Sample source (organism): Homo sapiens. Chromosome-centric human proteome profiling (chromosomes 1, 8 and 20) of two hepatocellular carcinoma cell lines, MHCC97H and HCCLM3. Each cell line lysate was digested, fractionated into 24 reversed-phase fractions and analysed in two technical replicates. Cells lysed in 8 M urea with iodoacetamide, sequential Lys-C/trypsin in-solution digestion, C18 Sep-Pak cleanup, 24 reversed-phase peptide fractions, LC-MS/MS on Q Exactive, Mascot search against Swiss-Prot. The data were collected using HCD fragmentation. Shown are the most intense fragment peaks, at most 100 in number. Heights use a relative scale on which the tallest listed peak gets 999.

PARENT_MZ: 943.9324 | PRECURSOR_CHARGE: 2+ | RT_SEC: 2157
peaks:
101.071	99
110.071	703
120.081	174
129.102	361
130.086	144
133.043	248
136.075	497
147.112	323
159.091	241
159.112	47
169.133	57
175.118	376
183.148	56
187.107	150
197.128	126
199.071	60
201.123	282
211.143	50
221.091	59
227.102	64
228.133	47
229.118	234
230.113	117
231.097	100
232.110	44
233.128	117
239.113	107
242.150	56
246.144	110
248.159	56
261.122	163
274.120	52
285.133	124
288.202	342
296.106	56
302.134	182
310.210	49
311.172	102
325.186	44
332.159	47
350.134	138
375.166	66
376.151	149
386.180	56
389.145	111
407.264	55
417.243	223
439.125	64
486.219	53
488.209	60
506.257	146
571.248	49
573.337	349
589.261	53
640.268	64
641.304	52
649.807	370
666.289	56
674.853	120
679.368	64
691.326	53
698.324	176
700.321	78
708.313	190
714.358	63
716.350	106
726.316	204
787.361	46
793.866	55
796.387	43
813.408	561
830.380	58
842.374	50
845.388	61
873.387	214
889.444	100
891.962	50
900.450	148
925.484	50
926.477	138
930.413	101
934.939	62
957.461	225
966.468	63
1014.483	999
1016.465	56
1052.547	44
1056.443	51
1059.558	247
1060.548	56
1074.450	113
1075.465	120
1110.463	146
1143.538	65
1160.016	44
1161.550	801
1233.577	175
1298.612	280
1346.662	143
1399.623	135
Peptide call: SVDWTHFGGSPPSDEIR
Match confidence: confident, 99%
Mods: none
Theoretical neutral mass: 1885.8595 Da
Intensity explained: 52%
Protein: Hamartin (TSC1, Q92574)
Order not fixed by the main ion series: S1-V2, P12-D14
Explained peaks: y(10) = 1014.483, y(11) = 1161.550, Imm-H = 110.071, y(7) = 813.408, y(1) = 175.118, y(12)++ = 649.807, y(2) = 288.202, y(12) = 1298.612, Imm-W = 159.091, y(9) = 957.461, y(3) = 417.243, b(7) = 873.387, b(6) = 726.316, b(6)-H2O = 708.313, b(3) = 302.134, a(6) = 698.324, Imm-F = 120.081, b(2) = 187.107, y(8) = 900.450, int(HF) = 285.133, b(10) = 1074.450, int(TH) = 239.113, y(6) = 716.350, b(8) = 930.413, y(11)-H2O = 1143.538, prec-H2O++ = 934.939, a(7) = 845.388, b(4) = 488.209, int(THF) = 386.180, b(5) = 589.261, y(13)-H2O++ = 691.326, y(12)-NH3++ = 641.304, b(10)-H2O = 1056.443, y(15)-NH3++ = 842.374, b(5)-H2O = 571.248, a(2) = 159.112, y(7)-NH3 = 796.387